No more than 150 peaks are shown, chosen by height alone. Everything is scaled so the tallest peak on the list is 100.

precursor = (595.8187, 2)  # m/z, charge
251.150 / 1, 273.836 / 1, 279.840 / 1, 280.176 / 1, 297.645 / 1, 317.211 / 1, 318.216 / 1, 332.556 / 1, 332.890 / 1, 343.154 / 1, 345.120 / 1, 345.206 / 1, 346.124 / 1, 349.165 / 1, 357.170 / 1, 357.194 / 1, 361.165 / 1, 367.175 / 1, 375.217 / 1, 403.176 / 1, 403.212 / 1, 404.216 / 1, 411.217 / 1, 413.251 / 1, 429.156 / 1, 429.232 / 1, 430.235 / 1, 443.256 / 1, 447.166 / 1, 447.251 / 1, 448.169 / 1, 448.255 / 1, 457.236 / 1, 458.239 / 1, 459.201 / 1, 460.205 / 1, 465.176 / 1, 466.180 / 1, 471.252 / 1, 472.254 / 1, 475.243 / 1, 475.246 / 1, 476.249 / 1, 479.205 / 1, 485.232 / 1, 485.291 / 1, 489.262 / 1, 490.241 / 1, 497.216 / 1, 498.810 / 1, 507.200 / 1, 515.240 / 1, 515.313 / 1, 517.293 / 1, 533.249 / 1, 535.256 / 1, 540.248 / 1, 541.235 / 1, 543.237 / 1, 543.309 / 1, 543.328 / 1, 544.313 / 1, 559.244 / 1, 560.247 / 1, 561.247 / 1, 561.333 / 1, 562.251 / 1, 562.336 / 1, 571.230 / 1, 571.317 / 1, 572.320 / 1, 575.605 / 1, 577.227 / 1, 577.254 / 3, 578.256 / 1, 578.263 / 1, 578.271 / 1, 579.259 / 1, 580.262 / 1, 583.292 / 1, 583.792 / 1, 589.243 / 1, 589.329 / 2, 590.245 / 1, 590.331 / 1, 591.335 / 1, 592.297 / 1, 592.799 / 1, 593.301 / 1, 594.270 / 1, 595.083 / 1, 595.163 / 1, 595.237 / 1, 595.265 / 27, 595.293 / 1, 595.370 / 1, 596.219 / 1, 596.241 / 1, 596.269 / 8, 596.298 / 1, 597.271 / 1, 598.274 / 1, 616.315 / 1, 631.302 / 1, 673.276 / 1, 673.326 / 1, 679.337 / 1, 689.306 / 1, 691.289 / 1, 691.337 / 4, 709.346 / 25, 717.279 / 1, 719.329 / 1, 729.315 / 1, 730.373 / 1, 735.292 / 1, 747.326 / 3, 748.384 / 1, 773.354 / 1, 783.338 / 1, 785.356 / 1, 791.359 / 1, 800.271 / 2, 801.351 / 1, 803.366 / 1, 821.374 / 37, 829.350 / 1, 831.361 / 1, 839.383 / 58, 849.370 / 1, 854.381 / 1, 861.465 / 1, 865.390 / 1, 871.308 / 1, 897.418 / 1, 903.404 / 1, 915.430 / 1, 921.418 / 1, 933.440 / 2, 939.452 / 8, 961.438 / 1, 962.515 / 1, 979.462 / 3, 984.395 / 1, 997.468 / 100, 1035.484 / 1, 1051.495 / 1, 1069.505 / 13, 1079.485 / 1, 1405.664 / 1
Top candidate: DITIEVTNSAK (confidence 60%)
Precursor neutral mass: 1189.623 Da
Fragment matches: b4 = 443.256 | y7-18 = 730.373 | y7 = 748.384 | y8 = 861.465 | y9 = 962.515

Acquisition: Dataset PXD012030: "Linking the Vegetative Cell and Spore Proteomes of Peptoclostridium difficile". The analysed material came from Clostridioides difficile 630. The study compares the proteomes of Peptoclostridium difficile vegetative cells and spores. 15N-labelled vegetative cells are mixed with unlabelled spores for relative quantification of proteins shared or specific to each cell form. Conditions of this sample: strain: 630; method: 15N metabolic labelling; ZIC-HILIC fractionation; nanoLC FT-ICR MS/MS. Proteins were cut into peptides with trypsin.